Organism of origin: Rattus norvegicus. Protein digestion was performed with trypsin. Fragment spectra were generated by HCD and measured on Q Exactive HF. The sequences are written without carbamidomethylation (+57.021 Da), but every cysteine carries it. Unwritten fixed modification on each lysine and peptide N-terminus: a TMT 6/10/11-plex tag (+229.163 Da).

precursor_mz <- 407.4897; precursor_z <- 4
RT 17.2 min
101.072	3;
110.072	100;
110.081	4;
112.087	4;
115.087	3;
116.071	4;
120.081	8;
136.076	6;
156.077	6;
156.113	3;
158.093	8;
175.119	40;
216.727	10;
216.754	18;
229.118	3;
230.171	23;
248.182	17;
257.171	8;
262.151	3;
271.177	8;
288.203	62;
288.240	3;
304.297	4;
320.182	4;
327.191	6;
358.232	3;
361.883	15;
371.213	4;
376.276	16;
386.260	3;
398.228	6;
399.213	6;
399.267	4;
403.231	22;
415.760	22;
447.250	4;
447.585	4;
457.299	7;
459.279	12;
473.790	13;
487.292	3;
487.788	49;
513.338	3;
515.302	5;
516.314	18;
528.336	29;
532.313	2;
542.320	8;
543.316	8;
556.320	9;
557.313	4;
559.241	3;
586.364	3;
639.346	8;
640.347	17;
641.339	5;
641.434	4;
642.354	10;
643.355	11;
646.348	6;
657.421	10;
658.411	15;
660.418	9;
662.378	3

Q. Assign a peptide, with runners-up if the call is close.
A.
* KQDSGHLDLR 99%

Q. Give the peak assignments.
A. imm. Q 101.072; imm. H 110.072; imm. R-NH3 112.087; y1-NH3 158.093; y1 175.119; int LD 229.118; whole tag 230.171; y2-NH3 271.177; y2 288.203; y5++ 327.191; b6+++ 371.213; y7++ 399.213; y3 403.231; b3++ 415.760; b8+++ 447.250; b8+++ isotope 447.585; b4++ 459.279; b5++ 487.788; y4 516.314; b6++ 556.320

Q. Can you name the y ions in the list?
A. y1, y2, y3, y4, y5 and y7.

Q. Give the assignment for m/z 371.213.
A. Ion: b6+++. m/z: 371.213. Corresponds to the first 6 residues (KQDSGH), charge 3+.

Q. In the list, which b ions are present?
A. b3, b4, b5, b6 and b8.

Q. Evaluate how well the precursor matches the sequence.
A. Theoretical m/z = 407.4887, thus error = +2.6 ppm.